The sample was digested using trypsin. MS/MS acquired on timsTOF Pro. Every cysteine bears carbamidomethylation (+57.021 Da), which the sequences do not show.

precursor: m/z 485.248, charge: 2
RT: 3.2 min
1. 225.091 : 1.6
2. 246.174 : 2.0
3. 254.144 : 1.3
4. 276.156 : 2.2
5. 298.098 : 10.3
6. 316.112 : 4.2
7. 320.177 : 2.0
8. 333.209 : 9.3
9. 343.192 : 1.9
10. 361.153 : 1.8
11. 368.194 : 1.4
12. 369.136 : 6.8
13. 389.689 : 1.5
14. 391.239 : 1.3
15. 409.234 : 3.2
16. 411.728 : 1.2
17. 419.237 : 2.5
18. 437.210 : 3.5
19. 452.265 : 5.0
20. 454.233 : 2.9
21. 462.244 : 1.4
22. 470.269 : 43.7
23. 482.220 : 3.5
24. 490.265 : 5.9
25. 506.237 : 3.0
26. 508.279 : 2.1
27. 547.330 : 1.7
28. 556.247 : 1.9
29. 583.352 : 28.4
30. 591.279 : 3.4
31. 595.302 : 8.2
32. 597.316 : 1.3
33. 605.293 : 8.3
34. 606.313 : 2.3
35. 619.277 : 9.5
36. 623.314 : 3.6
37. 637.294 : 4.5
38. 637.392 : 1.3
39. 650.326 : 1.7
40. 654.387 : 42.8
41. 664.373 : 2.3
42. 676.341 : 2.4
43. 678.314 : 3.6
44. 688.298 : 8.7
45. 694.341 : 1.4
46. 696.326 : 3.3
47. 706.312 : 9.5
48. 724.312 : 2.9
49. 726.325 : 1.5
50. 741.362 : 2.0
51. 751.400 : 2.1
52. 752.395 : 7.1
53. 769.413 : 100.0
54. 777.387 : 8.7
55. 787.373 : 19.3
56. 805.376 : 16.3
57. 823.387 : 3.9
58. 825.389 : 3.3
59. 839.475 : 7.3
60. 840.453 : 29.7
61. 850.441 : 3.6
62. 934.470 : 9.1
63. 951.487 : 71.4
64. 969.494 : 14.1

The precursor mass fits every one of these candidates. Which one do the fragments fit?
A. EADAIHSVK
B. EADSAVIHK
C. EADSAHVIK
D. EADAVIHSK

Final answer: A, EADAIHSVK. b and y ions with a match: 10 for A, 5 for B, 5 for C and 6 for D.

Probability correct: 0.99
Identified fragments: 298.098 (b3-H2O+), 316.112 (b3+), 333.209 (y3+), 369.136 (b4-H2O+), 411.728 (y8-H2O++), 437.210 (internal DAIH), 470.269 (y4+), 482.220 (b5-H2O+), 583.352 (y5+), 619.277 (b6-H2O+), 637.294 (b6+), 654.387 (y6+), 696.326 (a7+), 706.312 (b7-H2O+), 724.312 (b7+), 751.400 (y7-H2O+), 752.395 (y7-NH3+), 769.413 (y7+), 805.376 (b8-H2O+), 823.387 (b8+), 840.453 (y8+), 969.494 (p+)